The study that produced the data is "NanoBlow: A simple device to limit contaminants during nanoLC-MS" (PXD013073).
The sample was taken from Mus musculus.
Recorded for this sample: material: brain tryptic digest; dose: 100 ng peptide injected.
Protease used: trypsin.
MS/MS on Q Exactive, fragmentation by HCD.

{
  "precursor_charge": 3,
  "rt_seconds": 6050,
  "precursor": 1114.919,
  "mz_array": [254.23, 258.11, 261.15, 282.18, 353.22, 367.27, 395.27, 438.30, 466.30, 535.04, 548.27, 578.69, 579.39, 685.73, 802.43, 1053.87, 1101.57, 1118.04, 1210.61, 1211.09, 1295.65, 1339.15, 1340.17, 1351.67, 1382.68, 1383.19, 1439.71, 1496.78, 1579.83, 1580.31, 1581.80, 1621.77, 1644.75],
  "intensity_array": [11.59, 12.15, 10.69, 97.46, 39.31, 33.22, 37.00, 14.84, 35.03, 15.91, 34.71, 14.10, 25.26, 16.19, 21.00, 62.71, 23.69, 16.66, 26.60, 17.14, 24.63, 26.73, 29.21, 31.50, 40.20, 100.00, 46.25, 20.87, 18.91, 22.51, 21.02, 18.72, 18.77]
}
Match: IAPALISSGISVVEQEKLDNLM(+15.99)LELDGTENK - 90%
Cleavages seen: 10 of 30; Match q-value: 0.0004; Protein match: Gamma-enolase (Eno2, P17183); Protein's organism: Mus musculus; Residues the ladder does not order: I1-A2, G9-I10, S11-D26, G27-E29, N30-K31
Fragment assignments:
y2	261.15
b3	282.18
b4	353.22
int(PALI)	395.27
a5	438.30
b5	466.30
y5	548.27
b6	579.39
y21(2+)	1210.61
y23(2+)	1295.65
y24(2+)	1339.15
y25(2+)	1382.68
y29(2+)	1579.83